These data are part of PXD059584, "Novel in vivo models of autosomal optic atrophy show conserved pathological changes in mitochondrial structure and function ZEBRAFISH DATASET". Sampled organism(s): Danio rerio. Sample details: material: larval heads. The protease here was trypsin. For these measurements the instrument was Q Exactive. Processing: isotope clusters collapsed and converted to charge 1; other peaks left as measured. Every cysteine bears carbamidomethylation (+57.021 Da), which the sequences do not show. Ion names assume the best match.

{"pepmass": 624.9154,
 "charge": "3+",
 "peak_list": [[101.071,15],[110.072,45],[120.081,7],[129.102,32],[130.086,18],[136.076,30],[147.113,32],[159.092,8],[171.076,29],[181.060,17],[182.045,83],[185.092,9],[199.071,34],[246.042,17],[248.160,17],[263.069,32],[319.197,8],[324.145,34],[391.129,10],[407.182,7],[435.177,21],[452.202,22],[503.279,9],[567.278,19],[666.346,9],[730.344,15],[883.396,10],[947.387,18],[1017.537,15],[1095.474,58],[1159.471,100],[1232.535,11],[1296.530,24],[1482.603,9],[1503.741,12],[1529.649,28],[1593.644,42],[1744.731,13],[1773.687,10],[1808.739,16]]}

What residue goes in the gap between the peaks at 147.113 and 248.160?
It works out to 101.047, which fits threonine (T) (residue mass 101.048).

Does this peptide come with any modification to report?
Yes. On the peptide: oxidation on M2 and oxidation on M12.

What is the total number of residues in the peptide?
It has 15 residues.

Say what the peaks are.
immonium Q (101.07); immonium H (110.07); y1-H2O (129.10); y1-NH3 (130.09); immonium Y (136.08); y1 (147.11); immonium W (159.09); b2-CH4SO (199.07); y2 (248.16); b2 (263.07); y3 (319.20); internal-WH (324.15); b3 (391.13); internal-QWH (452.20); y5-CH4SO (503.28); y5 (567.28); y6-CH4SO (666.35); y6 (730.34); y8-CH4SO (883.40); y8 (947.39); y10-CH4SO (1095.47); y10 (1159.47); y11-CH4SO (1232.54); y11 (1296.53); y12 (1482.60); y13-NH3 (1593.64)

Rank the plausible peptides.
DM[+15.9949]QWHPDGCYTM[+15.9949]ATK 99%

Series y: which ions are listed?
y1, y2, y3, y5, y6, y8, y10, y11 and y12.

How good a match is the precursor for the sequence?
The computed m/z is 624.9165; the error is therefore -1.8 ppm.

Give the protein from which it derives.
Crystallin, beta B1,-like 2 (crybb1l2, A7E2K5), residues 207 to 221.